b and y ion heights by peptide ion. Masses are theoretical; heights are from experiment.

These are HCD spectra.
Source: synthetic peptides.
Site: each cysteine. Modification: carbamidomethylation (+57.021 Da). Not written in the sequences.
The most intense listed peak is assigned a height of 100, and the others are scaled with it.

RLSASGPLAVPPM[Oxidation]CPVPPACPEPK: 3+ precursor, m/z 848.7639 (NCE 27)
(147.113;5) y1|(244.166;16) y2|(335.188;4) b7 2+|(391.730;5) b8 2+|(399.694;1) y7 2+|(427.248;8) b9 2+
(448.221;10) y8 2+|(470.261;6) y4|(476.782;2) b10 2+|(525.309;2) b11 2+|(546.281;2) y10 2+|(572.315;3) b6
(626.297;2) y11 2+|(727.368;3) b14 2+|(748.341;5) y13 2+|(775.895;3) b15 2+|(782.452;5) b8|(796.867;100) y14 2+
(798.381;17) y7|(846.401;2) y15 2+|(853.489;17) b9|(873.955;2) b17 2+|(895.434;37) y8|(938.462;2) y17 2+
(952.557;99) b10|(1091.555;12) y10|(1094.534;2) y21 2+|(1251.586;4) y11|(1293.698;2) b13|(1453.729;2) b14
(1495.674;3) y13|(1592.727;5) y14|(1649.850;3) b16

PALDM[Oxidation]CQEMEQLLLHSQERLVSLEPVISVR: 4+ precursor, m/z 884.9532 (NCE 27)
(169.097;35) b2|(175.119;23) y1|(282.181;22) b3|(397.208;33) b4|(544.244;9) b5|(617.015;26) y16 3+
(654.709;6) y17 3+|(670.425;40) y6|(692.404;13) y18 3+|(730.099;6) y19 3+|(772.785;7) y20 3+|(799.467;13) y7
(832.333;9) b7|(856.489;45) y15 2+|(912.551;8) y8|(913.449;6) b23 3+|(925.018;100) y16 2+|(956.463;20) b24 3+
(961.375;15) b8|(981.560;70) y17 2+|(998.523;15) y25 3+|(1038.102;41) y18 2+|(1047.535;21) y26 3+|(1059.531;10) b27 3+
(1085.877;28) y27 3+|(1092.416;11) b9|(1094.644;11) y19 2+|(1123.572;11) y28 3+|(1147.251;8) y29 3+|(1158.674;15) y20 2+
(1221.458;6) b10|(1349.517;12) b11

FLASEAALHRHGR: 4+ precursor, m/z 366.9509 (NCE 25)
(175.119;2) y1|(221.458;1) y5 3+|(232.140;1) y2|(259.153;1) y6 3+|(261.160;9) b2|(263.154;2) y4 2+
(282.832;2) y7 3+|(306.511;3) y8 3+|(331.683;12) y5 2+|(349.525;1) y9 3+|(369.199;4) y3|(378.536;11) y10 3+
(388.225;16) y6 2+|(402.215;15) y11 3+|(419.229;1) b4|(423.744;30) y7 2+|(439.909;1) y12 3+|(459.262;63) y8 2+
(523.784;61) y9 2+|(548.271;1) b5|(567.300;100) y10 2+|(602.818;26) y11 2+|(619.309;1) b6

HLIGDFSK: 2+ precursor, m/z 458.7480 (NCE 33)
(147.113;54) y1|(234.145;37) y2|(251.150;100) b2|(364.234;13) b3|(381.213;39) y3|(496.240;6) y4
(536.283;31) b5|(553.262;27) y5|(666.346;69) y6|(683.351;14) b6|(770.383;6) b7|(779.430;38) y7

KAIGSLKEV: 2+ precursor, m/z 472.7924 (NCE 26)
(118.086;12) y1|(200.139;21) b2|(247.129;17) y2|(313.223;22) b3|(349.732;3) b7 2+|(370.245;4) b4
(373.226;2) y7 2+|(375.224;21) y3|(414.253;100) b8 2+|(457.277;8) b5|(488.308;6) y4|(570.361;52) b6
(575.340;6) y5|(632.361;45) y6|(698.456;65) b7|(745.445;58) y7|(816.483;63) y8|(827.499;7) b8

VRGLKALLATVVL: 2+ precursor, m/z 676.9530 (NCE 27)
(132.102;6) y1|(231.170;16) y2|(256.177;2) b2|(330.239;1) y3|(426.282;9) b4|(426.295;9) b8 2+
(431.286;2) y4|(461.813;10) b9 2+|(512.337;26) b10 2+|(554.377;4) b5|(561.872;100) b11 2+|(611.406;47) b12 2+
(625.414;5) b6|(738.498;12) b7|(851.583;10) b8|(922.620;12) b9|(1023.667;5) b10|(1122.736;11) b11

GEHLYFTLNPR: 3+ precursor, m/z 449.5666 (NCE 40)
(136.589;4) y2 2+|(175.119;67) y1|(187.071;3) b2|(272.172;93) y2|(324.130;100) b3|(386.215;95) y3
(437.214;53) b4|(499.299;83) y4|(538.264;5) b9 2+|(747.346;5) b6|(848.394;3) b7

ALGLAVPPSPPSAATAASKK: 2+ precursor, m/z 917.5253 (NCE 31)
(147.113;2) y1|(185.128;2) b2|(242.150;12) b3|(275.208;1) y2|(355.234;9) b4|(362.240;1) y3
(426.271;22) b5|(433.277;1) y4|(504.314;1) y5|(514.790;7) y11 2+|(525.340;10) b6|(558.306;1) y12 2+
(605.362;2) y6|(606.833;3) y13 2+|(622.392;1) b7|(655.359;88) y14 2+|(676.399;1) y7|(704.893;1) y15 2+
(747.436;1) y8|(834.468;1) y9|(931.521;3) y10|(1028.573;18) y11|(1115.605;9) y12|(1212.658;11) y13
(1309.711;100) y14|(1408.779;4) y15|(1479.817;1) y16

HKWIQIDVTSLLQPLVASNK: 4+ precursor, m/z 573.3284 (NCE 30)
(147.113;5) y1|(261.156;5) y2|(266.161;2) b2|(348.188;7) y3|(364.719;35) y7 2+|(419.225;17) y4
(461.251;4) b7 2+|(510.785;8) b8 2+|(518.293;22) y5|(561.309;8) b9 2+|(565.325;3) b4|(604.825;29) b10 2+
(631.377;8) y6|(661.367;28) b11 2+|(693.383;4) b5|(717.909;12) b12 2+|(718.416;9) y19 3+|(728.430;100) y7
(781.938;9) b13 2+|(806.467;4) b6|(856.489;5) y8|(921.494;3) b7|(1208.642;3) b10|(1321.726;2) b11